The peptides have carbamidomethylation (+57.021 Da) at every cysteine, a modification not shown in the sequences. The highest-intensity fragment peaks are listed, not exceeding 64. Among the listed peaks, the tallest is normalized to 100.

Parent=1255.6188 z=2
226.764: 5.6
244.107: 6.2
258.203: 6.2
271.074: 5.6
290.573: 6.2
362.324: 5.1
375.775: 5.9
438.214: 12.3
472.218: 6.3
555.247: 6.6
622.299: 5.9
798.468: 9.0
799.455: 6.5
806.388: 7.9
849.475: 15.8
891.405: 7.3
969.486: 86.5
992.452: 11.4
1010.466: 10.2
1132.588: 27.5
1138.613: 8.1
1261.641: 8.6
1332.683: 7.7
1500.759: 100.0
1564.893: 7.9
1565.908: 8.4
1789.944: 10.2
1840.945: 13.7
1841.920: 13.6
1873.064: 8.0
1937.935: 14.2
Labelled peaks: b2 244.107, int. PPGW 438.214, b4 472.218, b5-H2O 555.247, b8-H2O 806.388, y7 849.475, y18++ 969.486, b9-H2O 992.452, b9 1010.466, y10 1132.588, y11 1261.641, y12 1332.683, y14 1500.759, y17 1840.945
Peptide candidates:
* WGLDTPPGWPAAEPADTAFLLER (fairly high, 90%)
Molecular formula: C117H168N28O34
Calculated monoisotopic mass: 2509.2278 Da
Intensity explained: 71%
Cleavages seen: 9 of 22
From protein: Lysosomal cobalamin transporter ABCD4 (ABCD4, O14678)
Taxon: Homo sapiens
Precursor neutral mass: 2509.223 Da
Order taken from the database: W1-G2, L3-D4, P7-W9, P10-A11, P14-D16, T17-R23

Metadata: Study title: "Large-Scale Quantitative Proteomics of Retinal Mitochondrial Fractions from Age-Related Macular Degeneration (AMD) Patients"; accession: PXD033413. Sample source (organism): Homo sapiens. Recorded for this sample: material: retinal pigment epithelium, organelle-enriched fraction; clinical group: early AMD (Minnesota Grading System stage 2). Proteins were digested with trypsin. Mass spectrometer used: Orbitrap Fusion Lumos.